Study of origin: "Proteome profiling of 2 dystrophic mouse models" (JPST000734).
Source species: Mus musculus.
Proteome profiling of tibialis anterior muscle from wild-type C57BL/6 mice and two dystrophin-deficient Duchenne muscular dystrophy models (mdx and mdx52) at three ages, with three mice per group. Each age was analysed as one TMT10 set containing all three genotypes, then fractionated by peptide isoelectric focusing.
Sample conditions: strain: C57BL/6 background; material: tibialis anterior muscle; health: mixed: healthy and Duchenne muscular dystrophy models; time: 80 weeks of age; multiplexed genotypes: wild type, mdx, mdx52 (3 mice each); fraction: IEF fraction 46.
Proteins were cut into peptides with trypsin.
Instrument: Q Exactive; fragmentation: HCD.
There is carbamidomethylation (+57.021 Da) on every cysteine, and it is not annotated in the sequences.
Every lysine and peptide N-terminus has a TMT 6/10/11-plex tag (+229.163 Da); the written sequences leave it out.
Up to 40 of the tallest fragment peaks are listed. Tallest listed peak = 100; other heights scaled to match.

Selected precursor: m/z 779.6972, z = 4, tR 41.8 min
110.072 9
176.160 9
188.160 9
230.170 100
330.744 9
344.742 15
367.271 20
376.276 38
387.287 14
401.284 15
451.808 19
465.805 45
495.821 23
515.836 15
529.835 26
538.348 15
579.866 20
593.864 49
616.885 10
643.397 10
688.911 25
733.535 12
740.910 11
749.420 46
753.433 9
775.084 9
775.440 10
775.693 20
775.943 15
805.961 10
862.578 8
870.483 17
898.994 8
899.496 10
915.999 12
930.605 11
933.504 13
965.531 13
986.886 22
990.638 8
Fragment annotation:
376.276: y1
733.535: y2
367.271: y2 2+
862.578: y3
990.638: y4
495.821: y4 2+
616.885: y6 2+
688.911: y8 2+
753.433: y9 2+
915.999: y12 2+
965.531: y13 2+
344.742: b2 2+
401.284: b3 2+
930.605: b4
465.805: b4 2+
529.835: b5 2+
593.864: b6 2+
643.397: b7 2+
749.420: b9 2+
805.961: b10 2+
870.483: b11 2+
898.994: b12 2+
740.910: b9-NH3 2+
933.504: b13-H2O 2+
775.440: prec-NH3 4+
230.170: tag ion
775.693: prec-NH3 4+ isotope
775.943: prec-NH3 4+ 2nd isotope
899.496: b12 2+ isotope
Candidates, best first:
1. TKLEQQVDD[-18.0106]LEGSLEQEKK (prob. 45%)
2. TKLEQQVD[-18.0106]DLEGSLEQEKK (prob. 45%)